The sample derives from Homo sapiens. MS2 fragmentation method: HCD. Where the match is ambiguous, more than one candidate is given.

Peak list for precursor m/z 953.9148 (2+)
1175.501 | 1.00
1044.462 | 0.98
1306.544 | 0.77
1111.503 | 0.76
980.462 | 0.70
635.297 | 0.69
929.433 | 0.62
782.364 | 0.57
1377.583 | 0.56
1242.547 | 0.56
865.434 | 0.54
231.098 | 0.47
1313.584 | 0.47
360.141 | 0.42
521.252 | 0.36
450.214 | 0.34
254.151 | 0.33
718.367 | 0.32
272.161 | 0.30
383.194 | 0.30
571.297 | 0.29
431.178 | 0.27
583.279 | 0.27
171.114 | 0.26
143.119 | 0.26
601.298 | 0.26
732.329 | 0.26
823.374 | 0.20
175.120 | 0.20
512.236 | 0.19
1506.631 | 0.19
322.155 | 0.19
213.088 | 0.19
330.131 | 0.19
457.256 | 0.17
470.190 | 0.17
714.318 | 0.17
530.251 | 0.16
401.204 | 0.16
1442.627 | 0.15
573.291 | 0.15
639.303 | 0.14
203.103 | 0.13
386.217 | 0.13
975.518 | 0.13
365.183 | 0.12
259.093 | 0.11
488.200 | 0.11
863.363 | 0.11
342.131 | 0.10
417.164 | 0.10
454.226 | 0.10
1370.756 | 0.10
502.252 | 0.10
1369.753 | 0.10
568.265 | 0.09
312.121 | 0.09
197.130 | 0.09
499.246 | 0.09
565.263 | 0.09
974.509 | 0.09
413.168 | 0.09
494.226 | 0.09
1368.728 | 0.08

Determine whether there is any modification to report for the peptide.
Yes, record oxidation on M15.

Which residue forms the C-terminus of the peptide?
Arginine, written R.

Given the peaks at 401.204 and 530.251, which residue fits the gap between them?
The observed gap, 129.047, agrees with the residue mass of glutamate (E), 129.043.

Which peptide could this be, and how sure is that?
1. GITEEAMMDFFNAQM(+15.99)R | 0.99

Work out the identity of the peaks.
- 143.119: a2
- 171.114: b2
- 175.120: y1
- 203.103: int. TE-CO
- 213.088: int. TE-H2O
- 231.098: int. TE
- 254.151: b3-H2O
- 259.093: int. EE
- 272.161: b3
- 312.121: int. EEA-H2O
- 322.155: y2
- 330.131: int. EEA
- 342.131: int. TEE-H2O
- 360.141: int. TEE
- 383.194: b4-H2O
- 386.217: y3-CH4SO
- 401.204: b4
- 431.178: int. TEEA
- 450.214: y3
- 457.256: y4-CH4SO
- 502.252: a5
- 512.236: b5-H2O
- 521.252: y4
- 530.251: b5
- 571.297: y5-CH4SO
- 583.279: b6-H2O
- 635.297: y5
- 714.318: b7-H2O
- 718.367: y6-CH4SO
- 732.329: b7
- 782.364: y6
- 863.363: b8
- 865.434: y7-CH4SO
- 929.433: y7
- 980.462: y8-CH4SO
- 1044.462: y8
- 1111.503: y9-CH4SO
- 1175.501: y9
- 1242.547: y10-CH4SO
- 1306.544: y10
- 1313.584: y11-CH4SO
- 1377.583: y11
- 1442.627: y12-CH4SO
- 1506.631: y12

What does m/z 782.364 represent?
m/z 782.364 is y6: the last 6 residues (FNAQMR), charge 1+.